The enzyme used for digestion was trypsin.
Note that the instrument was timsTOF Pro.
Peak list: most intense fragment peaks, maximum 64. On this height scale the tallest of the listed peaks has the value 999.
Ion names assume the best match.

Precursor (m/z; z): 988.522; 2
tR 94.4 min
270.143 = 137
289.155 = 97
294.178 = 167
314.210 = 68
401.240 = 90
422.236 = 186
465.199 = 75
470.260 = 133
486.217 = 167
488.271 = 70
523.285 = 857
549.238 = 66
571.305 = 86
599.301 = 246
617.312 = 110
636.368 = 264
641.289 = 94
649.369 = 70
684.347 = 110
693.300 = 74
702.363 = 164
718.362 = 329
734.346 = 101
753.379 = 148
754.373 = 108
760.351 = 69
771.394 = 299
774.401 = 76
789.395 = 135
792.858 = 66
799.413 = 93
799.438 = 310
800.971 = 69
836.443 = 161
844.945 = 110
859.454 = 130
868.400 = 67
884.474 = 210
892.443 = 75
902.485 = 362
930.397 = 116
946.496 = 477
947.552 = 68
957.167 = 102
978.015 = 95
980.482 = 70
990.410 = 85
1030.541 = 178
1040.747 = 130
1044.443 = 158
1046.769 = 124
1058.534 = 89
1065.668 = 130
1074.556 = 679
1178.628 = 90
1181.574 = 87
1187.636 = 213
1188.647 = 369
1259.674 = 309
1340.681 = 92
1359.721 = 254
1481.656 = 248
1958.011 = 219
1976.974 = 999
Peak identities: y2 at 294.178; y3 at 422.236; y4 at 523.285; y5 at 636.368; y6 at 799.438; y7 at 946.496; y8 at 1074.556; y9 at 1187.636; y11 at 1359.721; y14++ at 844.945; b4 at 401.240; b5 at 488.271; b6 at 617.312; b7 at 718.362; b8 at 789.395; b9 at 902.485; b10 at 1030.541; b12 at 1340.681; y14-NH3++ at 836.443; b3-H2O at 270.143; b5-H2O at 470.260; b6-H2O at 599.301; b8-H2O at 771.394; b9-H2O at 884.474
Rank 1: SSILSETALQFYITQFK
Probability: 0.99
Modified residues: none
Molecular formula: C92H142N20O28
Calculated monoisotopic mass: 1975.0302 Da
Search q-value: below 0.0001
Residues whose order the peaks leave open: S1-I3, F16-K17